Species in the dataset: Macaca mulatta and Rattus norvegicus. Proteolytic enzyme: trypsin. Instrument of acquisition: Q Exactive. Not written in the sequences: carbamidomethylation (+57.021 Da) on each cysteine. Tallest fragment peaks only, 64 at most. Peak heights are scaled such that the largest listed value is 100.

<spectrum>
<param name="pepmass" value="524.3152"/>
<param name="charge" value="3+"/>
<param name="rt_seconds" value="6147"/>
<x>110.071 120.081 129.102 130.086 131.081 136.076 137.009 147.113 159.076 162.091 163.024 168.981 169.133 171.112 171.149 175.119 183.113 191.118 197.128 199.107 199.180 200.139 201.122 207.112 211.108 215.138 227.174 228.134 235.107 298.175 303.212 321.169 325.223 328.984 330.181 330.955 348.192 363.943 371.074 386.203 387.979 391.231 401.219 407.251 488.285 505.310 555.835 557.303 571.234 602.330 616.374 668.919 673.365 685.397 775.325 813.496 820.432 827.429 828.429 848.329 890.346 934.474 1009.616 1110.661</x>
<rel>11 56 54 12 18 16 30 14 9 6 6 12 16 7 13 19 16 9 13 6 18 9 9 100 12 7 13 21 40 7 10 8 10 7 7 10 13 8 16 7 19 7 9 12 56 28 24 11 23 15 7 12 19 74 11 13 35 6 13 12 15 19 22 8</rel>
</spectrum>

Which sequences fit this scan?
* SFLITPVKPAVDRK | almost certain

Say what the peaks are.
a2 (207.112); y6 (685.397); imm F (120.081); y1-H2O (129.102); b2 (235.107); y9 2+ (505.310); y10 2+ (555.835); y9 (1009.616); y1 (147.113); y7 (813.496); b3 (348.192); y12 2+ (668.919); y7 2+ (407.251); y1-NH3 (130.086); internal PVK (325.223); y2 (303.212); y3-NH3 (401.219); y10 (1110.661); internal TPV (298.175); b3-H2O (330.181)

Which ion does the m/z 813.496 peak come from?
That peak, m/z 813.496, is y7: the last 7 residues (KPAVDRK), charge 1+.